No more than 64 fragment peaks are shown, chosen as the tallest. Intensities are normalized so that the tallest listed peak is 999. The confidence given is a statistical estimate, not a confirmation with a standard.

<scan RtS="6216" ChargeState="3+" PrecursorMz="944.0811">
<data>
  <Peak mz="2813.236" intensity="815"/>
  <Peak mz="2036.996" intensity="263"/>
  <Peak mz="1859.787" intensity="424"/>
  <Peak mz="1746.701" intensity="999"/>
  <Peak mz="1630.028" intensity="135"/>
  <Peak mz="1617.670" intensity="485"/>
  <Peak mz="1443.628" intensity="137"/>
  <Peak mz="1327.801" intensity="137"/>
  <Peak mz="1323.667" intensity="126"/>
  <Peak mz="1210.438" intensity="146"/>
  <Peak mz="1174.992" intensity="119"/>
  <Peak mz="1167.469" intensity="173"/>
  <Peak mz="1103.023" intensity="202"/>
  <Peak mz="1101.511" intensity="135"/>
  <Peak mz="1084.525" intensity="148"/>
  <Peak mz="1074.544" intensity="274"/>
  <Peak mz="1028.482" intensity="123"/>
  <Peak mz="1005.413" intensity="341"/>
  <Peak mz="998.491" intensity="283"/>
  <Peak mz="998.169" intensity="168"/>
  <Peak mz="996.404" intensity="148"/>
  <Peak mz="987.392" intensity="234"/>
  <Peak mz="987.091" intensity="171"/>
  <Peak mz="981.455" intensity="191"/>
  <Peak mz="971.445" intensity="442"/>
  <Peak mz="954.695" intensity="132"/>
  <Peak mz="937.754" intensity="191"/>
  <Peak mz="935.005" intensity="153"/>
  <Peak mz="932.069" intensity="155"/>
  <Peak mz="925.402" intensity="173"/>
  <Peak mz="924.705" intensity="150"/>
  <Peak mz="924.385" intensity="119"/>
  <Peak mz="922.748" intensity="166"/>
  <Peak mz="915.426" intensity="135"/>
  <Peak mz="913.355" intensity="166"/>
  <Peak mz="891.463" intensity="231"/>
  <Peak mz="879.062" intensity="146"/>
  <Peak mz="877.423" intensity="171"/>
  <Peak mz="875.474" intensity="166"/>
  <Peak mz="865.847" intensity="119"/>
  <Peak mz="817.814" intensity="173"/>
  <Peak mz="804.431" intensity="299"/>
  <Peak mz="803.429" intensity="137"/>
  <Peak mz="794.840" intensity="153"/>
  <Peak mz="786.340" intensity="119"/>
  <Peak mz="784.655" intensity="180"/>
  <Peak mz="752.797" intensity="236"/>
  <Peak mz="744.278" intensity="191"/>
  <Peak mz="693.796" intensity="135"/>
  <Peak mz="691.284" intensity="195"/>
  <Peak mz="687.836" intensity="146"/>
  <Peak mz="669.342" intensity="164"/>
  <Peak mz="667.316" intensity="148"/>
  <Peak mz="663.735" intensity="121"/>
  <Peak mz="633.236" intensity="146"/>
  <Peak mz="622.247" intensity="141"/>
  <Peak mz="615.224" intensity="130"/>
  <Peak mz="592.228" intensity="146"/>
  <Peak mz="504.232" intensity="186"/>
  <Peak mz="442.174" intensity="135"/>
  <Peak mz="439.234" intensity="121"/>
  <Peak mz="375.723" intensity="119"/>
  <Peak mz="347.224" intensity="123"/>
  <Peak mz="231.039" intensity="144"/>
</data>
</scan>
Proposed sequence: SC(cam)GHPGDAQFADFNLEIGDDFVFGSK (confidence 60%)
Measured neutral mass: 2829.221 Da
Marked peaks: 971.445 -> y9, 1084.525 -> y10, 622.247 -> b12 2+, 752.797 -> b14 2+, 1617.670 -> b15, 1746.701 -> b16, 1859.787 -> b17, 744.278 -> b14-NH3 2+

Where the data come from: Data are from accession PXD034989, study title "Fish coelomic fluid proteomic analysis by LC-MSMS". Digest: trypsin. The data come from timsTOF Pro.